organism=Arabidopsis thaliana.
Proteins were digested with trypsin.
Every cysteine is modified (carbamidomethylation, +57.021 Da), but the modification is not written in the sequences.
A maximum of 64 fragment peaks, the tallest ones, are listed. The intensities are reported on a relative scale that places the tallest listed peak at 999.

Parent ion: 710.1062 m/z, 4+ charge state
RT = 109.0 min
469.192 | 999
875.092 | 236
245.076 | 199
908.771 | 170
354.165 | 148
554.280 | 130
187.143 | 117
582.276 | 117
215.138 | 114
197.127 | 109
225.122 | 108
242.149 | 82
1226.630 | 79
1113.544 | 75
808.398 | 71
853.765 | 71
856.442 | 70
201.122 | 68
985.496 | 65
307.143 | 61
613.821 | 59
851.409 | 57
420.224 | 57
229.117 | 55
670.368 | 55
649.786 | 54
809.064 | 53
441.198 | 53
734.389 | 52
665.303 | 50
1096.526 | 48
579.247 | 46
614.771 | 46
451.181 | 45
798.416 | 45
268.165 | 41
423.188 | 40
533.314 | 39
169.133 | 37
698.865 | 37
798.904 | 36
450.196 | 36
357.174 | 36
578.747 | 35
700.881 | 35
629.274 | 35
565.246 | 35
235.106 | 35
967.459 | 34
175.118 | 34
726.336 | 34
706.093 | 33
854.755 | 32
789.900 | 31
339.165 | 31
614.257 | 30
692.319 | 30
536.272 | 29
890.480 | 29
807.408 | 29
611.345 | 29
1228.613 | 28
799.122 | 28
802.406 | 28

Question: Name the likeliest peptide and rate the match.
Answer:
1) LTAEETEHM[Oxidation]ALQAAVLQEWHILCK (0.98)

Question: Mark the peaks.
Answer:
mz,ion
307.14,y2
420.22,y3
533.31,y4
670.37,y5
856.44,y6
985.50,y7
1113.54,y8
1226.63,y9
613.82,y9(2+)
698.87,y11(2+)
734.39,y12(2+)
798.42,y13(2+)
890.48,y15(2+)
808.40,y20(3+)
851.41,y21(3+)
875.09,y22(3+)
908.77,y23(3+)
215.14,b2
565.25,b10(2+)
1096.53,y8-17
789.90,y13-17(2+)
197.13,b2-18
268.17,b3-18
187.14,a2
242.15,int. AAV